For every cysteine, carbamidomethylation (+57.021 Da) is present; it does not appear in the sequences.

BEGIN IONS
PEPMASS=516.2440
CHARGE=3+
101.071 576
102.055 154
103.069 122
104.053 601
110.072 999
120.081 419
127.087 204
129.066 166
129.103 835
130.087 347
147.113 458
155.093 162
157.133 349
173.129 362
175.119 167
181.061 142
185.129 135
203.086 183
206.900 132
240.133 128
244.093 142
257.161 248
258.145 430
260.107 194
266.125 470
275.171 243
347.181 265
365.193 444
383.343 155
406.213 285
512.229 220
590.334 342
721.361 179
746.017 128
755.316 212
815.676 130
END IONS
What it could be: {"HQVM[+15.9949]QDAMAIMQK": 0.99}
Elemental formula: C63H107N19O20S3 | Theoretical neutral mass: 1545.7102 Da | Explained intensity: 74% | Backbone bonds with an ion: 8 of 12 | Organism: Cupriavidus necator | Order taken from the database: H1-Q2, Q5-D6, A7-M8, A9-I10
Peak annotations:
110.07,H immonium
129.10,y1-H2O+
104.05,M immonium
101.07,Q immonium
266.13,b2+
147.11,y1+
365.19,b3+
258.15,y2-NH3+
157.13,int. AI-CO
130.09,y1-NH3+
590.33,y5+
406.21,y3+
347.18,b3-H2O+
257.16,y2-H2O+
275.17,y2+
512.23,b4+
755.32,b6+
260.11,int. MQ
203.09,int. AM
244.09,int. QD
185.13,int. AI

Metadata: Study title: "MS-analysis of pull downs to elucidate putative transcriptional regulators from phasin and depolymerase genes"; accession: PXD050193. The sample is from Cupriavidus necator H16. Sample conditions: strain: Re2058/pCB113 (derived from H16); material: promoter pull-down eluate from crude protein extract; medium: mineral salts medium with canola oil and urea; treatment: promoter DNA pull-down. The digesting enzyme was trypsin. Run on Q Exactive HF. Fragment m/z values are singly charged equivalents where a charge could be assigned, and as recorded otherwise.